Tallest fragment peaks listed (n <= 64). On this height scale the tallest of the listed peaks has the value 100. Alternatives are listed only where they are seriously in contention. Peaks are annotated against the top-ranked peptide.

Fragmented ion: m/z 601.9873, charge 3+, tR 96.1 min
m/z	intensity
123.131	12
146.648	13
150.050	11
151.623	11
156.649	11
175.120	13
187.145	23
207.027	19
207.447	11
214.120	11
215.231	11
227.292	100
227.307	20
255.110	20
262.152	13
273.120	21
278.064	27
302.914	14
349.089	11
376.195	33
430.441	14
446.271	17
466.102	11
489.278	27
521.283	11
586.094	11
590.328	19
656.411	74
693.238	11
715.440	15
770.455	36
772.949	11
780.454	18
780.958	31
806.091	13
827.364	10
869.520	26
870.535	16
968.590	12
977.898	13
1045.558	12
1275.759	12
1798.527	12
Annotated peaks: y1 at 175.120, b2 at 207.027, b3 at 278.064, y4 at 446.271, y6 at 656.411, y7 at 770.455, y8 at 869.520, y9 at 968.590
Best hit: C(+45.99)GAVSGLTTVVNPISLAR
Posterior probability: 0.90
Modified residues: methylthio (MMTS) blocking on C1 | Chemical formula: C76H134N22O24S2 | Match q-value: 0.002 | Order not fixed by the main ion series: C1-G2, V4-T9, P13-I14, S15-A17

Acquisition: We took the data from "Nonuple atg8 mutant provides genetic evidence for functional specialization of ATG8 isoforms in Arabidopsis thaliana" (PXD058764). This sample is of Arabidopsis thaliana origin. Conditions of this sample: strain: Col-0; material: seedlings, 7-day-old; extract: streptavidin pull-down of biotinylated proteins, on-bead trypsin digest. The peptides result from digestion with trypsin. The fragmentation method was HCD, and the measurements were made on Orbitrap Exploris 480.